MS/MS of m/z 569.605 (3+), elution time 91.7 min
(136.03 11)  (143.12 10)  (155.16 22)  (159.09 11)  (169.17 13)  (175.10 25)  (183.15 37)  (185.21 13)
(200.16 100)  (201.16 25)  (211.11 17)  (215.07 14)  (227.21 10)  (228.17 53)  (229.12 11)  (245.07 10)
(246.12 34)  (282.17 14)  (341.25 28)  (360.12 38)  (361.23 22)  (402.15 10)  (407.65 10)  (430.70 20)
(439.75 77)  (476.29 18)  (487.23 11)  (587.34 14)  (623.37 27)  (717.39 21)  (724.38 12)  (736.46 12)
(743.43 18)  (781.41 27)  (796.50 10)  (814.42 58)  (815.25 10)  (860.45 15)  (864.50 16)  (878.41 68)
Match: NILMDLEPGTM(ox)DSVR, 0.99
Mods: oxidation on M11
Chemical formula: C70H119N19O26S2
Theoretical neutral mass: 1705.8015 Da
Backbone bonds with an ion: 11 of 14
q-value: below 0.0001
Order taken from the database: N1-I2, M4-D5, L6-E7
Marked peaks:
(136.03 11)(?)  (143.12 10)(?)  (155.16 22)(?)  (159.09 11)(?)  (169.17 13)(?)  (175.10 25)(y1)  (183.15 37)(?)  (185.21 13)(?)
(200.16 100)(a2)  (201.16 25)(?)  (211.11 17)(b2-NH3)  (215.07 14)(?)  (227.21 10)(?)  (228.17 53)(b2)  (229.12 11)(?)  (245.07 10)(?)
(246.12 34)(?)  (282.17 14)(?)  (341.25 28)(b3)  (360.12 38)(?)  (361.23 22)(y3)  (402.15 10)(?)  (407.65 10)(?)  (430.70 20)(y8-H2O²⁺)
(439.75 77)(y8²⁺)  (476.29 18)(y4)  (487.23 11)(?)  (587.34 14)(b5)  (623.37 27)(y5)  (717.39 21)(b13²⁺)  (724.38 12)(y6)  (736.46 12)(?)
(743.43 18)(?)  (781.41 27)(y7)  (796.50 10)(?)  (814.42 58)(?)  (815.25 10)(?)  (860.45 15)(y8-H2O)  (864.50 16)(?)  (878.41 68)(y8)

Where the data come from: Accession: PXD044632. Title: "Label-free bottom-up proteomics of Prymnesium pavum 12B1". Species of origin: Prymnesium parvum. The sample: strain: 12B1; material: lyophilized cell pellet; extract: tryptic peptides (urea/SDS lysate). Cleaved with trypsin. Instrument: Orbitrap Fusion (fragmentation by HCD). Fragment m/z values are accurate only to about 0.5.